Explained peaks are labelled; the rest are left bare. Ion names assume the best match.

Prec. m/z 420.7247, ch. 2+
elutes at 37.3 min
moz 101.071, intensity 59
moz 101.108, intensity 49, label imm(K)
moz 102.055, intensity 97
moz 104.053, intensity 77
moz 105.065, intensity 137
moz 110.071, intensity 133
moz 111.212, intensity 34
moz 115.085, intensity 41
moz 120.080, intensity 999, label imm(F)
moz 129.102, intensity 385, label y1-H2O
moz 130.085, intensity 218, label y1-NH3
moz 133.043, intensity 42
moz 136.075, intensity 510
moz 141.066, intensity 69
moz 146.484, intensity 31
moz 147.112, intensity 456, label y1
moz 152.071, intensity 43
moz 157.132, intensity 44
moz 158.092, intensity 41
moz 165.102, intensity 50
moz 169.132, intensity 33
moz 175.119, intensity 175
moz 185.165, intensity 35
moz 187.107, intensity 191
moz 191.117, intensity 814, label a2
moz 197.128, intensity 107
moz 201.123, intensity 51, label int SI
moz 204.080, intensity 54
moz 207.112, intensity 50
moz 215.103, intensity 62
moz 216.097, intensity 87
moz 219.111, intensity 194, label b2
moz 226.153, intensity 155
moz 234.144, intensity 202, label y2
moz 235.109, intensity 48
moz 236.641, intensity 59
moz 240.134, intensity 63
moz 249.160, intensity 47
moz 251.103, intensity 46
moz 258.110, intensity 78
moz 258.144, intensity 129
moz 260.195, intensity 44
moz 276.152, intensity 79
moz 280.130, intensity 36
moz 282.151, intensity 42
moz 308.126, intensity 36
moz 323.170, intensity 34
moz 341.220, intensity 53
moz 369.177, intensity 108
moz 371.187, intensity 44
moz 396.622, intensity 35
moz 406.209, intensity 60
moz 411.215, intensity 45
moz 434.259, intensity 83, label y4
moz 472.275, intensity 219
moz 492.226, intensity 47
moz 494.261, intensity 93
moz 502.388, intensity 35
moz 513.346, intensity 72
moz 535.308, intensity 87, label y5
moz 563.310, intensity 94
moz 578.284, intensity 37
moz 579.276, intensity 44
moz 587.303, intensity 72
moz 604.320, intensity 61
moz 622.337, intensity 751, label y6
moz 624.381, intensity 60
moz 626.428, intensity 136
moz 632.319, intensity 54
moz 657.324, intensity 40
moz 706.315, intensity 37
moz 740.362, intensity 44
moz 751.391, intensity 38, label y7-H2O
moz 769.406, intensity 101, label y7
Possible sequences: {"AFSTSISK": "very strong, 99%"}
PTMs: none
Chemical formula: C37H61N9O13
Bonds covered: 6 of 7
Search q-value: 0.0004
Source protein: Phenylalanine--tRNA ligase alpha subunit (Farsa, G3HCX7)
Position in protein: 180-187
Organism: Cricetulus griseus
Measured neutral mass: 839.435 Da

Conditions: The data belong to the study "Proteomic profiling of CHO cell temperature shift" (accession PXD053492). Organism(s): Cricetulus griseus. Sample conditions: strain: CHO-K1 (monoclonal antibody producing); material: cells; medium: SFM-II; treatment: temperature shift to 31 °C. Protein cleavage by trypsin. Fragmentation by HCD; spectra measured on Orbitrap Eclipse.